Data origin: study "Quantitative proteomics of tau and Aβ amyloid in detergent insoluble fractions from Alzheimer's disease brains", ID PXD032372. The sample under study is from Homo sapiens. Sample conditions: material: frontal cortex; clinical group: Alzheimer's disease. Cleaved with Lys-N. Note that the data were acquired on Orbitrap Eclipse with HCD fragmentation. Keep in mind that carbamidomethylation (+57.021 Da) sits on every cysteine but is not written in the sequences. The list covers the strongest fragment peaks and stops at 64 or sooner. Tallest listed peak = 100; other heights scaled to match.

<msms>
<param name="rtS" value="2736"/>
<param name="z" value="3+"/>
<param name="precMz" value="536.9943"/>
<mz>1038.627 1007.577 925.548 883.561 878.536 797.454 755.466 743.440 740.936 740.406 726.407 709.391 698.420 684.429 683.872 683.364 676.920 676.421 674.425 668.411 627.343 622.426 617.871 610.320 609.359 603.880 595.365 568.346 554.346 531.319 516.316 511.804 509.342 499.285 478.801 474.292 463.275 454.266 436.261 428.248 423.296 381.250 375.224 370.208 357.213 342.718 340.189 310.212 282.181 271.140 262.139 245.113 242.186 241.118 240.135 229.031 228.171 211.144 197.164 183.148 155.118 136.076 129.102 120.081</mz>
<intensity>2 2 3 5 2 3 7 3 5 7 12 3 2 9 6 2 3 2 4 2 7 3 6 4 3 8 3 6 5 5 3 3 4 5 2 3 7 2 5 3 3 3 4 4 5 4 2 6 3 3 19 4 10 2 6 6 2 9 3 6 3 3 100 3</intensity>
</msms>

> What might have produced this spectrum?
KEVAAQVKAPLVLKD
Reliability: confident, 99%

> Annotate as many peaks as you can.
{"240.14": "b2-H2O+", "241.12": "b2-NH3+", "245.11": "y2-NH3+", "262.14": "y2+", "271.14": "int. AAQ", "282.18": "int. APL", "310.21": "int. PLV", "340.19": "b3-NH3+", "342.72": "y6++", "357.21": "b3+", "370.21": "int. VAAQ", "375.22": "y3+", "381.25": "int. APLV", "423.30": "int. PLVL", "428.25": "b4+", "454.27": "b9-H2O++", "463.28": "b9++", "474.29": "y4+", "499.29": "b5+", "511.80": "b10++", "531.32": "precursor-NH3+++", "568.35": "b11++", "609.36": "b12-NH3++", "610.32": "b6-NH3+", "617.87": "b12++", "627.34": "b6+", "674.43": "b13++", "676.42": "y13++", "676.92": "y13++ M+1", "684.43": "y6+", "698.42": "a7+", "709.39": "b7-NH3+", "726.41": "b7+", "740.94": "y14++", "755.47": "y7+", "883.56": "y8+", "925.55": "b9+"}

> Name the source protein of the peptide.
Parkinson disease protein 7 (PARK7, Q99497), residues 175 to 189.

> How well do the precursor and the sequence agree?
Theoretical m/z = 536.9943, thus error = 0.0 ppm.

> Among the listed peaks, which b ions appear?
b3, b4, b5, b6, b7, b9, b10, b11, b12 and b13.